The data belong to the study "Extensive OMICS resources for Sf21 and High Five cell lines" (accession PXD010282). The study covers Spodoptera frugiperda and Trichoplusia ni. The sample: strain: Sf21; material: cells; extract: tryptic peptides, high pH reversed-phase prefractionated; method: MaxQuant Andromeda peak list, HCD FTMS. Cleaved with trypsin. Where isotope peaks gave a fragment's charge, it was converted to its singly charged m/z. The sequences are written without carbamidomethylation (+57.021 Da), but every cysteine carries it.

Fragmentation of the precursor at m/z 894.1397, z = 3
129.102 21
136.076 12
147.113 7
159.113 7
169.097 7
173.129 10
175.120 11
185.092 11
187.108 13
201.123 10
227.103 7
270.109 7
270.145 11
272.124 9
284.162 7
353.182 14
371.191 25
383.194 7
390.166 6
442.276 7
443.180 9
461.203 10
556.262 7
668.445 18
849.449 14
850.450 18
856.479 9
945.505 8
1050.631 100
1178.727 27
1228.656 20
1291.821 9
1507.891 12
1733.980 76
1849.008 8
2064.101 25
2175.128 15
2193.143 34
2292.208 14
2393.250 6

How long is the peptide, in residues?
25 residues.

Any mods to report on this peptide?
Nope.

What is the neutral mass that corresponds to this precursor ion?
From (m/z − 1.00728) × 3 we get 2679.397 Da.

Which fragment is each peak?
175.120 → y1
442.276 → y4
668.445 → y6
1050.631 → y10
1178.727 → y11
1291.821 → y12
1507.891 → y14
1733.980 → y16
1849.008 → y17
2064.101 → y19
2193.143 → y20
2292.208 → y21
187.108 → b2
2175.128 → y20-H2O
169.097 → b2-H2O
270.145 → b3-H2O
371.191 → b4-H2O
159.113 → a2
173.129 → internal-TV-CO
201.123 → internal-TV
227.103 → internal-PE
383.194 → internal-PGLD
443.180 → internal-PESE
556.262 → internal-PESEI

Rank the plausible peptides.
VSTTVETNDPESEIKPGLDLLGPIR
Confidence: 99%